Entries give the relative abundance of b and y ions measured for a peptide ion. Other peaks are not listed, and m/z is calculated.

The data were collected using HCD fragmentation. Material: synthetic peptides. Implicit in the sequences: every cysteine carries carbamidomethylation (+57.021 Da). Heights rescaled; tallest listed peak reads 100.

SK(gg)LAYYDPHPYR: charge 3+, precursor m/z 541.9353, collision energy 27
175.119, 3 = y1 / 286.651, 9 = y4++ / 330.177, 14 = b2 / 335.177, 100 = y5++
392.690, 2 = y6++ / 435.235, 60 = y3 / 443.261, 15 = b3 / 474.222, 7 = y7++
514.298, 7 = b4 / 555.754, 17 = y8++ / 572.294, 8 = y4 / 591.272, 26 = y9++
647.814, 32 = y10++ / 669.347, 33 = y5 / 677.362, 10 = b5 / 768.883, 1 = y11++
784.374, 9 = y6 / 840.425, 3 = b6 / 947.437, 9 = y7 / 955.452, 25 = b7
1110.500, 4 = y8

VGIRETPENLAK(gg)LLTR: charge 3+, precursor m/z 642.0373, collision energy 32
175.119, 22 = y1 / 276.167, 22 = y2 / 328.690, 4 = b6++ / 372.740, 9 = y5++
377.216, 7 = b7++ / 389.251, 28 = y3 / 408.259, 15 = y6++ / 441.738, 11 = b8++
464.801, 10 = y7++ / 498.759, 37 = b9++ / 502.335, 62 = y4 / 555.301, 17 = b10++
634.870, 5 = y10++ / 656.373, 34 = b6 / 711.889, 4 = b12++ / 744.473, 75 = y5
815.510, 100 = y6 / 882.468, 53 = b8 / 884.507, 4 = y14++ / 913.018, 10 = y15++
996.511, 70 = b9 / 1042.637, 10 = y8 / 1109.595, 11 = b10 / 1171.679, 4 = y9
1180.632, 16 = b11

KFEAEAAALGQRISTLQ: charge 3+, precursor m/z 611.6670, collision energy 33
147.076, 100 = y1 / 260.160, 13 = y2 / 276.171, 9 = b2 / 338.669, 6 = b6++
361.208, 4 = y3 / 374.187, 14 = b7++ / 405.213, 11 = b3 / 409.706, 13 = b8++
466.248, 6 = b9++ / 476.250, 8 = b4 / 561.324, 1 = y5 / 605.293, 13 = b5
636.838, 28 = b12++ / 676.330, 25 = b6 / 679.375, 9 = y13++ / 693.380, 21 = b13++
717.425, 3 = y6 / 736.896, 27 = b14++ / 747.367, 34 = b7 / 779.415, 29 = y15++
787.420, 74 = b15++ / 818.404, 52 = b8 / 843.962, 38 = b16++ / 845.484, 6 = y7
902.505, 14 = y8 / 931.488, 6 = b9 / 1015.589, 2 = y9

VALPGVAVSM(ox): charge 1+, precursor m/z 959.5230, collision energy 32
166.053, 7 = y1 / 171.113, 7 = b2 / 253.085, 38 = y2 / 284.197, 9 = b3
352.154, 10 = y3 / 423.191, 13 = y4 / 438.271, 20 = b5 / 537.340, 22 = b6
608.377, 32 = b7 / 676.333, 100 = y7 / 707.445, 7 = b8 / 789.417, 13 = y8

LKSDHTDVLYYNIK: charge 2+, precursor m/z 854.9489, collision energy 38
147.113, 100 = y1 / 242.186, 23 = b2 / 260.197, 67 = y2 / 374.240, 37 = y3
537.303, 37 = y4 / 586.801, 24 = b10++ / 700.366, 28 = y5 / 797.379, 39 = b7
896.447, 26 = b8 / 1009.531, 67 = b9 / 1128.594, 26 = y9 / 1172.595, 60 = b10
1335.658, 22 = b11

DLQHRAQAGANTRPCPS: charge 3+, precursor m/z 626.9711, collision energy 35
106.050, 2 = y1 / 203.103, 97 = y2 / 229.118, 39 = b2 / 325.672, 26 = b5++
357.177, 7 = b3 / 361.191, 15 = b6++ / 363.133, 7 = y3 / 425.220, 65 = b7++
460.186, 15 = y4 / 460.738, 21 = b8++ / 489.249, 27 = b9++ / 494.236, 5 = b4
524.768, 9 = b10++ / 581.789, 5 = b11++ / 616.287, 9 = y5 / 632.313, 2 = b12++
650.337, 6 = b5 / 693.339, 36 = y13++ / 710.364, 6 = b13++ / 717.335, 15 = y6
721.374, 6 = b6 / 758.890, 2 = b14++ / 761.868, 100 = y14++ / 825.898, 68 = y15++
831.378, 25 = y7 / 838.905, 7 = b15++ / 849.433, 4 = b7 / 887.432, 3 = b16++
902.415, 9 = y8 / 920.470, 2 = b8 / 959.436, 22 = y9 / 977.491, 2 = b9
1030.474, 13 = y10 / 1048.528, 2 = b10 / 1158.532, 1 = y11